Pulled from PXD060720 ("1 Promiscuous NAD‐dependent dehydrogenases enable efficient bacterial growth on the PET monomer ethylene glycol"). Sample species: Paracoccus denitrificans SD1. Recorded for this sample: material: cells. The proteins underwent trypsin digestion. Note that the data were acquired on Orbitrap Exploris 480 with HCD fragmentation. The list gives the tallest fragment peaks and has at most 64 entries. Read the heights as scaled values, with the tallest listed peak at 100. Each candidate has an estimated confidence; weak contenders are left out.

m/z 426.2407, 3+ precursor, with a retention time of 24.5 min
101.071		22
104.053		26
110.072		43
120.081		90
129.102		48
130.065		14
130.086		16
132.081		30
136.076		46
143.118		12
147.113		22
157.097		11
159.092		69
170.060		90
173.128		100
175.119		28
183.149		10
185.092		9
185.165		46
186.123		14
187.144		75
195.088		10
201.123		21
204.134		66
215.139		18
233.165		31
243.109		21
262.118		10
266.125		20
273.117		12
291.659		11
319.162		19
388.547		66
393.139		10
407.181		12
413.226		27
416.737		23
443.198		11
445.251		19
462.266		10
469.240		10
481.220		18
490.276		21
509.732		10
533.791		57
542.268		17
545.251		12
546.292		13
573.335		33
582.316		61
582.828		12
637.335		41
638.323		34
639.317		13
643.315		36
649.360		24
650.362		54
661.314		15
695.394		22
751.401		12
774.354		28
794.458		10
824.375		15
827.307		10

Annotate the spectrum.
- 388.547: y11+++
- 533.791: y10++
- 110.072: Imm-H
- 175.119: y1+
- 416.737: b8++
- 695.394: y6+
- 101.071: Imm-Q
- 490.276: y9++
- 445.251: y4+
- 291.659: y5++
- 183.149: a2+
- 794.458: y7+

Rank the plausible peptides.
  LPSGQVLHAQAR [0.99]
Likely also present: IFNQMTETHR (3+, m/z 426.21): y3+ 413.226, y4+ 542.268, y5+ 643.315, y6+ 774.354